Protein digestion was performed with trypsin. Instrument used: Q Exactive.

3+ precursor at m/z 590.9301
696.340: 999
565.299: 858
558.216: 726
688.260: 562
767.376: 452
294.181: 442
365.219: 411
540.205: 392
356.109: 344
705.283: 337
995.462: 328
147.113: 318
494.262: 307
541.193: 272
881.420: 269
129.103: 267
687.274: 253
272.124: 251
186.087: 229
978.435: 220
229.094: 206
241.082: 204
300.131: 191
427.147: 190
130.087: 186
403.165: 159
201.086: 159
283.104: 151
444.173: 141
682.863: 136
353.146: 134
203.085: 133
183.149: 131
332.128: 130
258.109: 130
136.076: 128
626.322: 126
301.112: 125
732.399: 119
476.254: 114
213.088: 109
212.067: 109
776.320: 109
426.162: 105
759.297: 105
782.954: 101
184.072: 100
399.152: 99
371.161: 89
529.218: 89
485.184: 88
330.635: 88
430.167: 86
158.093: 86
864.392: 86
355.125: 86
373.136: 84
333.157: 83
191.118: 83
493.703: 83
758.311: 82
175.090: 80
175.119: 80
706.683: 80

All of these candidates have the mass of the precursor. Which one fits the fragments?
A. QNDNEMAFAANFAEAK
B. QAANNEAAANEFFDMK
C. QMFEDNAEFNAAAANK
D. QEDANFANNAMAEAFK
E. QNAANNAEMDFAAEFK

(D)

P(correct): 99%
Fragment matches: 129.103 y1-H2O, 130.087 y1-NH3, 147.113 y1, 158.093 internal AN-CO, 175.090 internal AM-CO, 186.087 internal AN, 201.086 internal AE, 203.085 internal AM, 229.094 internal NN, 241.082 b2-NH3, 258.109 b2, 272.124 internal AEA, 294.181 y2, 300.131 internal ANN, 301.112 internal DAN, 332.128 internal MAE, 333.157 internal ANF, 355.125 b3-H2O, 356.109 b3-NH3, 365.219 y3, 371.161 internal ANNA, 373.136 b3, 403.165 internal AMAE, 426.162 b4-H2O, 427.147 b4-NH3, 444.173 b4, 476.254 y4-H2O, 494.262 y4, 540.205 b5-H2O, 541.193 b5-NH3, 558.216 b5, 565.299 y5, 687.274 b6-H2O, 688.260 b6-NH3, 696.340 y6, 705.283 b6, 758.311 b7-H2O, 759.297 b7-NH3, 767.376 y7, 776.320 b7, 864.392 y8-NH3, 881.420 y8, 978.435 y9-NH3, 995.462 y9